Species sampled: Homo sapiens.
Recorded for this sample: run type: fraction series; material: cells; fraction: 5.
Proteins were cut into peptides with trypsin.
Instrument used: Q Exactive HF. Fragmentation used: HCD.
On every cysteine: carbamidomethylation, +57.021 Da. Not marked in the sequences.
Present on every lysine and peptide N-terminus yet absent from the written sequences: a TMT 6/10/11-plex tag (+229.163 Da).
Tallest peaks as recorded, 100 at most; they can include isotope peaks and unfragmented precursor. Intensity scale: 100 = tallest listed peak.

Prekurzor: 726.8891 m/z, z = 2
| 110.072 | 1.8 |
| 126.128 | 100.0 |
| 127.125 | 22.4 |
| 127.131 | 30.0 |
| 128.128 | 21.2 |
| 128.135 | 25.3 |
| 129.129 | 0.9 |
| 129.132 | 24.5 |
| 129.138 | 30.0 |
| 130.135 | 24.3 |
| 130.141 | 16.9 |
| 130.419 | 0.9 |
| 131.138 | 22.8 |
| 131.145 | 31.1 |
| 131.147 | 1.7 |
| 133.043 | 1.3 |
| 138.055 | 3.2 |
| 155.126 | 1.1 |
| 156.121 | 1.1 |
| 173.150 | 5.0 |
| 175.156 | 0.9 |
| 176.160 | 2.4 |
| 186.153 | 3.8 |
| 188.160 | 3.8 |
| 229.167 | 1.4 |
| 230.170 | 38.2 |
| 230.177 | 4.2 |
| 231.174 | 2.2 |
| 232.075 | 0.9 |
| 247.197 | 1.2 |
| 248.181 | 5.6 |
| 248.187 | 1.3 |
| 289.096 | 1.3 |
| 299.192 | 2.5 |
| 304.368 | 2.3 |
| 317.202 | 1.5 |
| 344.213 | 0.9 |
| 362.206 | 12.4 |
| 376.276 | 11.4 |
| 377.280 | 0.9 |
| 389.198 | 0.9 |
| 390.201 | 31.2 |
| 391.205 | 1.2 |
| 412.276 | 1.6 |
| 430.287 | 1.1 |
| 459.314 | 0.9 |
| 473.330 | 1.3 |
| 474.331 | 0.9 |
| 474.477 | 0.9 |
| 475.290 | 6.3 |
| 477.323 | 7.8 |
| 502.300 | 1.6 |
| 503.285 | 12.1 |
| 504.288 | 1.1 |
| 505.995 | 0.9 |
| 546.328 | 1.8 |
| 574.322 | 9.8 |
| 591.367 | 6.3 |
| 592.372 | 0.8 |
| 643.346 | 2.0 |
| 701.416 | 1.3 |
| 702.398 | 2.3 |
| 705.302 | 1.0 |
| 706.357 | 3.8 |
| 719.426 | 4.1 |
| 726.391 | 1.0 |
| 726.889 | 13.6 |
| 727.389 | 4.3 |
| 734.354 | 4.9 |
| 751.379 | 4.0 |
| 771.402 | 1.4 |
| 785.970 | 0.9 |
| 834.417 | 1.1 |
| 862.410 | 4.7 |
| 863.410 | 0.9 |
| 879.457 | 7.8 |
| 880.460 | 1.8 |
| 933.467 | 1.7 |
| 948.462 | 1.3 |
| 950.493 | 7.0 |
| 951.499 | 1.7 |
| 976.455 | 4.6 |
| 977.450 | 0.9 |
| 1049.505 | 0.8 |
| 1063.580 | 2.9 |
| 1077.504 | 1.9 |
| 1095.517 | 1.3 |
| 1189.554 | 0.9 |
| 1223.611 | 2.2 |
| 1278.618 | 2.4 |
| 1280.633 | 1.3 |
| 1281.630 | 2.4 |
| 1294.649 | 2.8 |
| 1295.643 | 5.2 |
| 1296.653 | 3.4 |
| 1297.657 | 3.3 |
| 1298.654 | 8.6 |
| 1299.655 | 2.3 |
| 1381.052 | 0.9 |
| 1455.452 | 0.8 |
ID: CIACQNTK
Match confidence: high, 99%
Elemental formula: C54[13C]8H107N15[15N]2O18S2
Share of listed intensity explained: 85%
Backbone bonds with an ion: 7 of 7
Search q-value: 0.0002
Protein's organism: Homo sapiens
Order taken from the database: none
Fragment matches: reporter = 126.128 | intact tag = 230.170 | b1 = 390.201 | reporter = 131.145 | reporter = 127.131 | reporter = 129.138 | reporter = 128.135 | reporter = 129.132 | reporter = 130.135 | reporter = 131.138 | reporter = 127.125 | reporter = 128.128 | reporter = 130.141 | precursor 2+ = 726.889 | a1 = 362.206 | b2 = 503.285 | y1 = 376.276 | b3 = 574.322 | y5 = 879.457 | y2 = 477.323 | y6 = 950.493 | y3 = 591.367 | a2 = 475.290 | b4 = 734.354 | b5 = 862.410 | b6 = 976.455 | precursor 2+ iso1 = 727.389 | y4 = 719.426 | a4 = 706.357 | y7 = 1063.580 | y4-NH3 = 702.398 | intact tag iso1 = 231.174 | b7 = 1077.504 | a3 = 546.328 | y5 iso1 = 880.460 | y6-NH3 = 933.467 | y6 iso1 = 951.499 | reporter = 131.147 | y4-H2O = 701.416 | int. CQ = 289.096 | immonium C(cam) = 133.043 | a6 = 948.462 | b1 iso1 = 391.205 | b2 iso1 = 504.288 | a5 = 834.417 | b6 iso1 = 977.450 | reporter = 129.129 | y2-H2O = 459.314 | b5 iso1 = 863.410 | y1 iso1 = 377.280 | int. AC = 232.075 | a7 = 1049.505 | y3 iso1 = 592.372